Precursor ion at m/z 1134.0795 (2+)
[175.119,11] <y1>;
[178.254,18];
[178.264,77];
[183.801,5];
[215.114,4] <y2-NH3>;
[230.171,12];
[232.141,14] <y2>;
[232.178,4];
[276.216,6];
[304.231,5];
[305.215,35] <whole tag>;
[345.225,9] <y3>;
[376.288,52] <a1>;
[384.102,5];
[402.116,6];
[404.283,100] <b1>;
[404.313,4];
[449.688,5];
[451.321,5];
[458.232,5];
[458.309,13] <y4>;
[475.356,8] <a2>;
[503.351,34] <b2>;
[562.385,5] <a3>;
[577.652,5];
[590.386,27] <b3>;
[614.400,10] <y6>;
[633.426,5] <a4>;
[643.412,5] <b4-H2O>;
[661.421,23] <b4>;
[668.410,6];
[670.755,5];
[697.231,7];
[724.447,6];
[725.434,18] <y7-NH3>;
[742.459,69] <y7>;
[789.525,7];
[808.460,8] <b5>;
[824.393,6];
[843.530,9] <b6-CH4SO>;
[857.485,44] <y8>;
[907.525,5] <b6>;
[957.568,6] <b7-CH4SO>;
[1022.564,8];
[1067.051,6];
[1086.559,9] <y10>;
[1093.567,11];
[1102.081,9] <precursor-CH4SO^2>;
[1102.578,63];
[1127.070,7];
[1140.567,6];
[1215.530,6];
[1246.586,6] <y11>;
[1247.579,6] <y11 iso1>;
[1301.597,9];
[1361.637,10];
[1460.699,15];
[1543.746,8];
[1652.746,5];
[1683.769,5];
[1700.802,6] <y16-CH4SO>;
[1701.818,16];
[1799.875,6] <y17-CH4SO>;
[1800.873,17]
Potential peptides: {"[+304.2071]-VVSAM[+15.9949]VNC[+57.0215]NDDQGVLLGR": 0.99}
Modified residues: a TMTpro tag on the N-terminus, oxidation on M5 and carbamidomethylation on C8; Calculated monoisotopic mass: 2266.1370 Da; Bonds covered: 15 of 17; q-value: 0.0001; Protein match: Protein-glutamine gamma-glutamyltransferase 2 (Tgm2, P21981); Protein positions: 223-240; Species: Mus musculus; Observed mass: 2266.144 Da; Stretches of unproven order: N9-D10, G13-V14

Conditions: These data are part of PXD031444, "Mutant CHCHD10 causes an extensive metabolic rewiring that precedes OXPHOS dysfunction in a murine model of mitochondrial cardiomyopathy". Material from Mus musculus was analysed. Sample details: material: heart. Digestion was done with trypsin. Setup: Orbitrap Fusion Lumos, HCD.